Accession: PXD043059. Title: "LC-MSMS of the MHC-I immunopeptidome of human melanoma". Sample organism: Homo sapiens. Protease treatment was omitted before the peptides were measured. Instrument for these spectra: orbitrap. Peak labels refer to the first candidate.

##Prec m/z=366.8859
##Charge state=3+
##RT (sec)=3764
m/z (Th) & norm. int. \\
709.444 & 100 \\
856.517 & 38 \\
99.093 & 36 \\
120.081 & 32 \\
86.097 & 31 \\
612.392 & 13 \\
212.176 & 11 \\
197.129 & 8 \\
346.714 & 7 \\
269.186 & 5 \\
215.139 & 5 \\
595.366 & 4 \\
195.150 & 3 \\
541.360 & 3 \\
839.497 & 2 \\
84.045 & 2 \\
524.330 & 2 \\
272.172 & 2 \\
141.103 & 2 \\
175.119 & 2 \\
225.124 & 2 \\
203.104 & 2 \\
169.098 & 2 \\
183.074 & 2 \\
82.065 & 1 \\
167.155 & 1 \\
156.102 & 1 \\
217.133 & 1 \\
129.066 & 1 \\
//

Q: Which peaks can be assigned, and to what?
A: 175.119 (y1); 272.172 (y2); 541.360 (y4); 612.392 (y5); 709.444 (y6); 856.517 (y7); 524.330 (y4-NH3); 595.366 (y5-NH3); 346.714 (y6-NH3++); 839.497 (y7-NH3); 225.124 (b2-H2O); 215.139 (a2); 141.103 (internal PA-CO); 169.098 (internal PA); 84.045 (immonium E-H2O); 86.097 (immonium L/I); 120.081 (immonium F)

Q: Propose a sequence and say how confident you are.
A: ELFPALRPR
Chance of being right: 99%

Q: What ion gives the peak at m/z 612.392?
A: m/z 612.392 represents y5, namely the last 5 residues (ALRPR), charge 1+.

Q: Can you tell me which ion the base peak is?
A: The annotation at m/z 709.444 is y6, which stands for the last 6 residues (PALRPR), charge 1+.

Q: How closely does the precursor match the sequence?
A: The deviation from the calculated m/z of 366.8855 is +1.2 ppm.

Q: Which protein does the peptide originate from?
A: Tripartite motif-containing protein 26 (TRIM26, Q12899), residues 479 to 487.